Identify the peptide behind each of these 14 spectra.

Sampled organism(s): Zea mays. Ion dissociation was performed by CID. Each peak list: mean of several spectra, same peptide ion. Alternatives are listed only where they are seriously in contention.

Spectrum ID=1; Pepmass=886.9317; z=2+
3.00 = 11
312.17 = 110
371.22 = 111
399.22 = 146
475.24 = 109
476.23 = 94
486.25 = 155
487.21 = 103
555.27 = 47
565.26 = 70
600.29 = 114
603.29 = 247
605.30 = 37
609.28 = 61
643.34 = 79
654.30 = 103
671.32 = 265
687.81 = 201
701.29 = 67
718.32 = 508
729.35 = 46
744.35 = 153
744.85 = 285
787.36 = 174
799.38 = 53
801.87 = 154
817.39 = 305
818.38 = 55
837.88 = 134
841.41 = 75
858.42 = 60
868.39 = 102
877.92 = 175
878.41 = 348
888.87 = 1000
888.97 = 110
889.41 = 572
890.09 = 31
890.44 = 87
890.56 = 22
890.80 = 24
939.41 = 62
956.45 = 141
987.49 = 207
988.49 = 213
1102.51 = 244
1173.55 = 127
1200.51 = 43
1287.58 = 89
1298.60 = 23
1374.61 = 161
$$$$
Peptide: VADLSNADVAVDQYHR (99%)
Fragment ions:
312.17 y2
475.24 y3
603.29 y4
718.32 y5
817.39 y6
987.49 y8
1102.51 y9
1173.55 y10
1287.58 y11
1374.61 y12
687.81 y12^2+
744.35 y13^2+
801.87 y14^2+
399.22 b4
486.25 b5
600.29 b6
671.32 b7
956.45 b10
1298.60 b13
701.29 y5-NH3
799.38 y6-H2O
654.30 b7-NH3
868.39 b9-NH3
939.41 b10-NH3
371.22 a4
643.34 a7
877.92 parent-H2O^2+
878.41 parent-NH3^2+
818.38 y6 isotope
988.49 y8 isotope

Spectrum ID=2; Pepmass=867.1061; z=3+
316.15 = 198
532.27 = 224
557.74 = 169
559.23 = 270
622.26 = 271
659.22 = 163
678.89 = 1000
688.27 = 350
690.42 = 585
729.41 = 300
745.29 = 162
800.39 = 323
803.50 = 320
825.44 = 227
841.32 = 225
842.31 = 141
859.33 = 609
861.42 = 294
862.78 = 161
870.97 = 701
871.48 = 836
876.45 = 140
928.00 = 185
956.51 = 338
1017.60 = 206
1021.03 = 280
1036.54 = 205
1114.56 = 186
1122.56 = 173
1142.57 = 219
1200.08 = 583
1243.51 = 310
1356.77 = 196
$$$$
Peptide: TVDGGEEGNPWTPEIDVLPIHVPK (90%)
Fragment ions:
690.42 y6
803.50 y7
1017.60 y9
1356.77 y12
678.89 y12^2+
729.41 y13^2+
870.97 y15^2+
928.00 y16^2+
956.51 y17^2+
1021.03 y18^2+
1142.57 y21^2+
1200.08 y22^2+
800.39 y22^3+
316.15 b3
559.23 b6
688.27 b7
745.29 b8
859.33 b9
1243.51 b12
841.32 b9-H2O
842.31 b9-NH3
861.42 parent-NH3^3+
871.48 y15^2+ isotope

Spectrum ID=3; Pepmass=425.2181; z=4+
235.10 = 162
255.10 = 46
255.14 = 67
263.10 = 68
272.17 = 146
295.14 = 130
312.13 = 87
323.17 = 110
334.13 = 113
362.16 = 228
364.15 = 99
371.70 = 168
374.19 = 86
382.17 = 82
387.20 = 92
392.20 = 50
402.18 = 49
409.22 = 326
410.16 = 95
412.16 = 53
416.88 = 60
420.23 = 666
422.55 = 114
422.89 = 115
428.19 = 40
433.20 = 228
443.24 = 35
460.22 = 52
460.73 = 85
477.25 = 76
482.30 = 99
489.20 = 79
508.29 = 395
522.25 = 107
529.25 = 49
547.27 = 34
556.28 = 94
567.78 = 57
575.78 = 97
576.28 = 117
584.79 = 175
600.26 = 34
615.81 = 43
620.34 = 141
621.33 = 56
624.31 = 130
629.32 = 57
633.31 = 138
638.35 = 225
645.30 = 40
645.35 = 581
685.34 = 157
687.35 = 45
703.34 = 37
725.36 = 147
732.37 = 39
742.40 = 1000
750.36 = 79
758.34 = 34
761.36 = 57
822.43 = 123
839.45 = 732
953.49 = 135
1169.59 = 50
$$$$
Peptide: VDFAPGGTNPPHVHPR (99%)
Fragment ions:
272.17 y2
409.22 y3
508.29 y4
645.35 y5
323.17 y5^2+
742.40 y6
371.70 y6^2+
839.45 y7
420.23 y7^2+
953.49 y8
477.25 y8^2+
556.28 y10^2+
584.79 y11^2+
633.31 y12^2+
422.55 y12^3+
362.16 b3
433.20 b4
645.30 b13^2+
255.14 y2-NH3
392.20 y3-NH3
725.36 y6-NH3
822.43 y7-NH3
547.27 y10-H2O^2+
575.78 y11-H2O^2+
576.28 y11-NH3^2+
624.31 y12-H2O^2+
235.10 int DF-CO
263.10 int DF
334.13 int DFA
374.19 int HVH
422.89 y12^3+ isotope

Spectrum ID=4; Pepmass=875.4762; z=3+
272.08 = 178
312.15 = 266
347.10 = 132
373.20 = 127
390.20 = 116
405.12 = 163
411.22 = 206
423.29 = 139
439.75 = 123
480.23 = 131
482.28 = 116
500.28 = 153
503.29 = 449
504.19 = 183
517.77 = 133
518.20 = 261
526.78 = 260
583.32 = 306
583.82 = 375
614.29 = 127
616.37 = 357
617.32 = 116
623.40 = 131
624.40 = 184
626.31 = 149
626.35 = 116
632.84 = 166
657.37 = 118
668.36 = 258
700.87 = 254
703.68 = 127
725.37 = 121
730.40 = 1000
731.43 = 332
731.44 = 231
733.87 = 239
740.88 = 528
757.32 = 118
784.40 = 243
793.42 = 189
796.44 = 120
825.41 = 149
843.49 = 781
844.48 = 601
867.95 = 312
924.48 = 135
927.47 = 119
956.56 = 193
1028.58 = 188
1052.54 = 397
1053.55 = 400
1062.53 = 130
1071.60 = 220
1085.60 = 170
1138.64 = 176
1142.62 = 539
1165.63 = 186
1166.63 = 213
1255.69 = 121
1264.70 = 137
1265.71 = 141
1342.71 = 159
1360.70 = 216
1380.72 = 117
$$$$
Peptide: VPILTVDGEQLVDSSDIINILQSR (99%)
Fragment ions:
390.20 y3
503.29 y4
616.37 y5
730.40 y6
843.49 y7
956.56 y8
1071.60 y9
1360.70 y12
423.29 b4
623.40 b6
924.48 b9
1052.54 b10
1165.63 b11
1264.70 b12
405.12 int DSSD
1053.55 b10 isotope
1166.63 b11 isotope
1265.71 b12 isotope

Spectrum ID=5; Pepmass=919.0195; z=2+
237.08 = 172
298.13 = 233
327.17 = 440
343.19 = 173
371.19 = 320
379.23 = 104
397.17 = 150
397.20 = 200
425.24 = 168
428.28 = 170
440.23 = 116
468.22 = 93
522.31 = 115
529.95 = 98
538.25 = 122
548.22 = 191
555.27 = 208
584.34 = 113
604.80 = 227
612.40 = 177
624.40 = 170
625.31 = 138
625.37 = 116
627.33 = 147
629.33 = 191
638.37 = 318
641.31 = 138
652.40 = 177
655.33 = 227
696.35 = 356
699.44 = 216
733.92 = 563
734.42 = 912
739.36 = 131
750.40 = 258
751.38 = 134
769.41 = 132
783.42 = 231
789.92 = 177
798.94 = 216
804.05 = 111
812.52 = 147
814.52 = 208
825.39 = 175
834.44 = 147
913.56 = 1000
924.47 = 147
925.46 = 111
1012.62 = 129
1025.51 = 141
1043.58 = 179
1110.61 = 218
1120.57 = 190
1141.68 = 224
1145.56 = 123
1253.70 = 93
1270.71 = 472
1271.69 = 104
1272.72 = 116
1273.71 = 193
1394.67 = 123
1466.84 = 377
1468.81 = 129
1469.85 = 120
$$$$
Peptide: VAAEPVEEVTISIAALPK (99%)
Fragment ions:
428.28 y4
612.40 y6
699.44 y7
812.52 y8
913.56 y9
1012.62 y10
1141.68 y11
1270.71 y12
1466.84 y14
733.92 y14^2+
371.19 b4
696.35 b7
825.39 b8
924.47 b9
1025.51 b10
1253.70 y12-NH3
789.92 y15-NH3^2+
1120.57 b11-H2O
655.33 int PVEEVT
734.42 y14^2+ isotope
925.46 b9 isotope
1271.69 y12 isotope
1272.72 y12 2nd isotope

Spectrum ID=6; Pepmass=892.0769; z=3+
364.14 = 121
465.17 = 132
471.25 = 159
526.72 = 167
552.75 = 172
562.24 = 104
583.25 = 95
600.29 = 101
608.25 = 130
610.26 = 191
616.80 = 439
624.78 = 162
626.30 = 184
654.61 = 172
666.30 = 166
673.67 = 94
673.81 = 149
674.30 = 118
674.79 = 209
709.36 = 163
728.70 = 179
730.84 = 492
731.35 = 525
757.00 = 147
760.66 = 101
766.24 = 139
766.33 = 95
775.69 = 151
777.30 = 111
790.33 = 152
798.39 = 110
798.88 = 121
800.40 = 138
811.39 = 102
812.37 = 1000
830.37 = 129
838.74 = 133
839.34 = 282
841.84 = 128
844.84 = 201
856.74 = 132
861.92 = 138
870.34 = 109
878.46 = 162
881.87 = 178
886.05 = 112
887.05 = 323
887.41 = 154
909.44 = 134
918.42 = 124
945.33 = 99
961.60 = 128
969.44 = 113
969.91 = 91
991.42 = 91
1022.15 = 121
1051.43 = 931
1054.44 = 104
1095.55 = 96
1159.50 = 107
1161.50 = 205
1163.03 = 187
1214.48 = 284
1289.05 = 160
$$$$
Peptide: VSGLNEHATSVHDLYPDGTTTC(cam)GSR (90%)
Fragment ions:
839.34 y8
1051.43 y10
1214.48 y11
790.33 y14^2+
969.44 y18^2+
1159.50 y21^2+
471.25 b5
600.29 b6
909.44 b9
1095.55 b11
616.80 b12^2+
674.30 b13^2+
730.84 b14^2+
812.37 b15^2+
918.42 b17^2+
562.24 y5-H2O
583.25 b6-NH3
886.05 parent-H2O^3+
731.35 b14^2+ isotope

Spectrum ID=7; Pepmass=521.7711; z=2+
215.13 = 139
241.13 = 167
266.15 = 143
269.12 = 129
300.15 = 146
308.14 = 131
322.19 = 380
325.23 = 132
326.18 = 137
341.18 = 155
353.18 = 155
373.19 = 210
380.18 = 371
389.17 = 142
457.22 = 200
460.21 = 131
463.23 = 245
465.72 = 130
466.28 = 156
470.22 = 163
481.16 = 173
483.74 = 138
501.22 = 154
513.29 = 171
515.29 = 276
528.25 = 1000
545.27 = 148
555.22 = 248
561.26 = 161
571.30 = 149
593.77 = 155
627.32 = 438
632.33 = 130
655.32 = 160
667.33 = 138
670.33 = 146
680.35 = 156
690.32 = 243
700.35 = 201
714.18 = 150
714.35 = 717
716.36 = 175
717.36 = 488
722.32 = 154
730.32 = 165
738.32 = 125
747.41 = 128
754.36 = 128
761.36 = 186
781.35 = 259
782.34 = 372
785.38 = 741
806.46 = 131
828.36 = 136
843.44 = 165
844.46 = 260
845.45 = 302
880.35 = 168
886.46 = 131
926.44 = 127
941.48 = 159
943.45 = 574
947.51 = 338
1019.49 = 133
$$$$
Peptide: VGTASVAMVAH (99%)
Fragment ions:
326.18 y3
457.22 y4
528.25 y5
627.32 y6
714.35 y7
785.38 y8
943.45 y10
717.36 b8
463.23 y10-H2O^2+
373.19 int AMVA
389.17 int SVAM

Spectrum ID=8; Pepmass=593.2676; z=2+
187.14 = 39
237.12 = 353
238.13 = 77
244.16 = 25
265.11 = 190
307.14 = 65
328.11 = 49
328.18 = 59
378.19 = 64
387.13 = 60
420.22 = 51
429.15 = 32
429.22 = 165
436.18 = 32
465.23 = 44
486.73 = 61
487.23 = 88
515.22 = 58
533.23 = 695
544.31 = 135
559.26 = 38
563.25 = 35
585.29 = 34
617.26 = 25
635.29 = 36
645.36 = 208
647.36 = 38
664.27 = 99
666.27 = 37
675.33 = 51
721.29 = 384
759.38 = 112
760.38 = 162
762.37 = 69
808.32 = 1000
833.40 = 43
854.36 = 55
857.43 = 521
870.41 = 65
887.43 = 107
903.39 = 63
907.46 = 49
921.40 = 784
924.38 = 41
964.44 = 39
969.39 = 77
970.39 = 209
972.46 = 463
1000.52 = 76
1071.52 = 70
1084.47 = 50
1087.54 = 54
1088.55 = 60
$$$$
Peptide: TYLSGMPEC(cam)K (99%)
Fragment ions:
307.14 y2
436.18 y3
533.23 y4
664.27 y5
721.29 y6
808.32 y7
921.40 y8
1084.47 y9
265.11 b2
378.19 b3
465.23 b4
515.22 y4-H2O
903.39 y8-H2O
237.12 a2
387.13 int PEC(cam)
238.13 a2 isotope

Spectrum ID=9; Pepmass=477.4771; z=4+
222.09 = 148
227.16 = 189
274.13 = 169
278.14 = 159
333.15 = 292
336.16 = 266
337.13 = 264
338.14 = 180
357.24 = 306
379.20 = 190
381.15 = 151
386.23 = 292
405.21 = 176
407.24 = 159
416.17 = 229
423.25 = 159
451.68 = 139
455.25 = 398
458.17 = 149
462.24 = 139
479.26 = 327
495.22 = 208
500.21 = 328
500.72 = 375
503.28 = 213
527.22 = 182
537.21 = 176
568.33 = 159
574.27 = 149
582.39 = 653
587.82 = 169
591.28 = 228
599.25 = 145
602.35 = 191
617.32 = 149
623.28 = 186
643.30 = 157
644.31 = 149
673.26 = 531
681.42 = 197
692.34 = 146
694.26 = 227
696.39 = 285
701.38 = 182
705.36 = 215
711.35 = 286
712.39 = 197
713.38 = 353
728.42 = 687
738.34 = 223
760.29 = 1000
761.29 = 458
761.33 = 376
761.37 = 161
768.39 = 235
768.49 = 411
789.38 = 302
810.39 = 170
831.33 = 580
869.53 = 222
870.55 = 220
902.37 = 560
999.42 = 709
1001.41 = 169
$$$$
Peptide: VPTHAPSFAPAASHDDMR (90%)
Fragment ions:
673.26 y5
337.13 y5^2+
760.29 y6
831.33 y7
416.17 y7^2+
902.37 y8
451.68 y8^2+
999.42 y9
500.21 y9^2+
527.22 y10-NH3^2+
336.16 int PTH
591.28 int PTHAPS
500.72 y9^2+ isotope
761.29 y6 isotope

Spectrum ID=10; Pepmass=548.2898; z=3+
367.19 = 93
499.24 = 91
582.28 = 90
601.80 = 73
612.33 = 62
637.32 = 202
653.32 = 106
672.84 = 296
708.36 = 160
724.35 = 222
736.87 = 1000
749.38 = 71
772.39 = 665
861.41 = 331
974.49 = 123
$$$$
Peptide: VAGAAADLLHAASQYGK (99%)
Fragment ions:
367.19 y3
582.28 y5
653.32 y6
724.35 y7
861.41 y8
974.49 y9
601.80 y11^2+
637.32 y12^2+
672.84 y13^2+
708.36 y14^2+
736.87 y15^2+
772.39 y16^2+

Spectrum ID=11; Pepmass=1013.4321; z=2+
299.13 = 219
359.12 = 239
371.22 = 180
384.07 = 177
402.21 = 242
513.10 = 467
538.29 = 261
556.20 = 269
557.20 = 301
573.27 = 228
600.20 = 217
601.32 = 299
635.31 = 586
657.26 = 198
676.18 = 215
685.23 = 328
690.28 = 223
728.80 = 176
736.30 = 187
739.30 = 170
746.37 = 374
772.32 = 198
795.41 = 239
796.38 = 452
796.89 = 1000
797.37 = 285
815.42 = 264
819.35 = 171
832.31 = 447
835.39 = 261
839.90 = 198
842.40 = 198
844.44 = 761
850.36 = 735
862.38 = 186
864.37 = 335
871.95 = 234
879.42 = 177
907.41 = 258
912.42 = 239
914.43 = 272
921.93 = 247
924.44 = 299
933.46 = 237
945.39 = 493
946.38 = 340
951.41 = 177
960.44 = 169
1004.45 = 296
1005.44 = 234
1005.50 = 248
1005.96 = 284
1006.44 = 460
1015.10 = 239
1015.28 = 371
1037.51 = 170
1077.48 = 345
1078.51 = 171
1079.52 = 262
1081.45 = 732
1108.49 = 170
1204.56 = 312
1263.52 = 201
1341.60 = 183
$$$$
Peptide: YYGGN(deam)EFIDMAESLC(cam)QK (90%)
Fragment ions:
635.31 y5
835.39 y7
1081.45 y9
1341.60 y11
850.36 y15^2+
556.20 b5
685.23 b6
832.31 b7
945.39 b8
359.12 int GGN(deam)E
946.38 b8 isotope

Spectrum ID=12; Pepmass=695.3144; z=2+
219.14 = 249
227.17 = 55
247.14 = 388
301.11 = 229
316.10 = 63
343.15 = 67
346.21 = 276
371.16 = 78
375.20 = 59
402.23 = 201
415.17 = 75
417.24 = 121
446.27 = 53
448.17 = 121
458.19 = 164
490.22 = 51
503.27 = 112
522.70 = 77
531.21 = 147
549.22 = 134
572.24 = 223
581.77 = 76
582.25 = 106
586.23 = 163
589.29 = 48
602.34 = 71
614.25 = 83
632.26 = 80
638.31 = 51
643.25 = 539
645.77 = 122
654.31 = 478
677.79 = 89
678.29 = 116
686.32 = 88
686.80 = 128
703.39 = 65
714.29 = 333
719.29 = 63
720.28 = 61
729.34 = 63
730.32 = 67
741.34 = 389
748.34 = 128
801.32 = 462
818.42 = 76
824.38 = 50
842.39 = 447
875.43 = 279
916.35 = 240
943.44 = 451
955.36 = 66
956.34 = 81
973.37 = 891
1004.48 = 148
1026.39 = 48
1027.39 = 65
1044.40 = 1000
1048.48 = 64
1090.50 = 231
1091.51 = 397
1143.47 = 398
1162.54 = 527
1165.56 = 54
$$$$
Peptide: VFVAGDSAGGNVC(cam)H (99%)
Fragment ions:
316.10 y2
415.17 y3
586.23 y5
643.25 y6
714.29 y7
801.32 y8
916.35 y9
973.37 y10
1044.40 y11
522.70 y11^2+
1143.47 y12
572.24 y12^2+
645.77 y13^2+
247.14 b2
346.21 b3
417.24 b4
589.29 b6
955.36 y10-H2O
956.34 y10-NH3
1026.39 y11-H2O
1027.39 y11-NH3
729.34 b8-H2O
219.14 a2
686.80 parent-NH3^2+
343.15 int VAGD
375.20 int FVAG

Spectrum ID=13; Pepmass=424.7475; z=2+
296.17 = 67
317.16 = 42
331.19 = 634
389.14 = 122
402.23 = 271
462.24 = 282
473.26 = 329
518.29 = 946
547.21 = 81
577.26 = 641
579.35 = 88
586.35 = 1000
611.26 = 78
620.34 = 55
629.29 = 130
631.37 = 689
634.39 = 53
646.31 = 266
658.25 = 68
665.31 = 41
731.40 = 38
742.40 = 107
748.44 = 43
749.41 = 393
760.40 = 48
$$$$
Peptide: VYLAAPSK (99%)
Fragment ions:
331.19 y3
402.23 y4
473.26 y5
586.35 y6
749.41 y7
518.29 b5
731.40 y7-H2O

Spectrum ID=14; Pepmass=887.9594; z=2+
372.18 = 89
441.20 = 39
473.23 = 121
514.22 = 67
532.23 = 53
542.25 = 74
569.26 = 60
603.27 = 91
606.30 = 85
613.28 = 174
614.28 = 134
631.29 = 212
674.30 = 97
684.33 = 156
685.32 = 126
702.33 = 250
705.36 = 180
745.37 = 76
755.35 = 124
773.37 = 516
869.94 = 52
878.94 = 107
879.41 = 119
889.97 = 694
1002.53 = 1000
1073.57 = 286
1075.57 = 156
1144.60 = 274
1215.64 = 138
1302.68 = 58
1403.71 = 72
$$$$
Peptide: VSGQTSAAAPTVVC(cam)SALR (90%)
Fragment ions:
606.30 y5
705.36 y6
1002.53 y9
1073.57 y10
1144.60 y11
1215.64 y12
1302.68 y13
1403.71 y14
372.18 b4
473.23 b5
631.29 b7
702.33 b8
773.37 b9
542.25 b6-H2O
613.28 b7-H2O
614.28 b7-NH3
684.33 b8-H2O
755.35 b9-H2O
745.37 a9
878.94 parent-H2O^2+
685.32 b8-H2O isotope